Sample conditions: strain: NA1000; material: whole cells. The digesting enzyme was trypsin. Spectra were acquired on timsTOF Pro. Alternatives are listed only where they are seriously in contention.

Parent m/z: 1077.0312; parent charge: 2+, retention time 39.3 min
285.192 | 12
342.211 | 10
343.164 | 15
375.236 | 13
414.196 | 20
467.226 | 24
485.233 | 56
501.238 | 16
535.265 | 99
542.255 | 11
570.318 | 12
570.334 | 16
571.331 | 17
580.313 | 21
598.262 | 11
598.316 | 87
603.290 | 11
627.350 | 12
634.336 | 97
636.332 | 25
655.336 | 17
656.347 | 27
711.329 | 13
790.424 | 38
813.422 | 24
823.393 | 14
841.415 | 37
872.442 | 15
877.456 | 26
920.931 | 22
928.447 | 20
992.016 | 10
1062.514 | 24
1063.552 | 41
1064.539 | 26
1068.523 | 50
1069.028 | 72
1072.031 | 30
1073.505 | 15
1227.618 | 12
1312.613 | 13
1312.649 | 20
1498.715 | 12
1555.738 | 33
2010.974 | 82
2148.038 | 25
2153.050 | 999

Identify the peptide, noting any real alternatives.
AAGIGDIGWSYGQSGVVC[Carbamidomethyl]TVR
Probability correct: 0.99
Alternatives: none found

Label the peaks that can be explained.
int(GIGD): 343.16
y3: 375.24
b6-H2O: 467.23
b6: 485.23
y4: 535.27
b7-H2O: 580.31
b7: 598.32
y5: 634.34
b8: 655.34
y7: 790.42
a9: 813.42
b9-H2O: 823.39
b9: 841.42
y8: 877.46
y17^2+: 920.93
b10: 928.45
prec-NH3^2+: 1068.52
prec-NH3^2+ isotope: 1069.03
b11-H2O: 1073.51
y12: 1312.65
y13: 1498.72
y14: 1555.74
y19: 2010.97
prec: 2153.05

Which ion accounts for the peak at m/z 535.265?
Ion y4 is the peak at m/z 535.265: the last 4 residues (CTVR), charge 1+.